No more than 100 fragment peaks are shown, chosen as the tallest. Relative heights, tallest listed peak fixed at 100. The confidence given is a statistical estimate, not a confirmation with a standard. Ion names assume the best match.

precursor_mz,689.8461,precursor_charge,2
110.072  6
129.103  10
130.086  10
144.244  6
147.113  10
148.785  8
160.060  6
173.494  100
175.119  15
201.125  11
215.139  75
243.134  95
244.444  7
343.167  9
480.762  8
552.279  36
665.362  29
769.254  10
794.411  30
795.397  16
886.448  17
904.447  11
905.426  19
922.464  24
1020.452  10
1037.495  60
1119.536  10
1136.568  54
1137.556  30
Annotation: y1 (147.113), y5 (552.279), y6 (665.362), y7 (794.411), y8 (922.464), y9 (1037.495), y10 (1136.568), b2 (243.134), y1-18 (129.103), y1-17 (130.086), y8-18 (904.447), y10-17 (1119.536), a2 (215.139), int LS (201.125)
What it could be:
1. LEVDQELSNGFK, very high, 99%
Modified residues: none | Elemental formula: C60H95N15O22 | Monoisotopic mass: 1377.6776 Da | Matched intensity: 63% | Bonds covered: 7 of 11 | Protein match: Torsin-1A-interacting protein 1 (TOR1AIP1, Q5JTV8) | Species: Homo sapiens | Neutral mass: 1377.678 Da

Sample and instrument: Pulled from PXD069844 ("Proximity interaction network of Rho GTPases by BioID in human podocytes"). Species: Homo sapiens. The sample: material: immortalized podocytes, streptavidin pulldown; treatment: BioID bait Rac1; genotype: nucleotide-free mutant. Protease used: trypsin. Spectrometer: Orbitrap Fusion.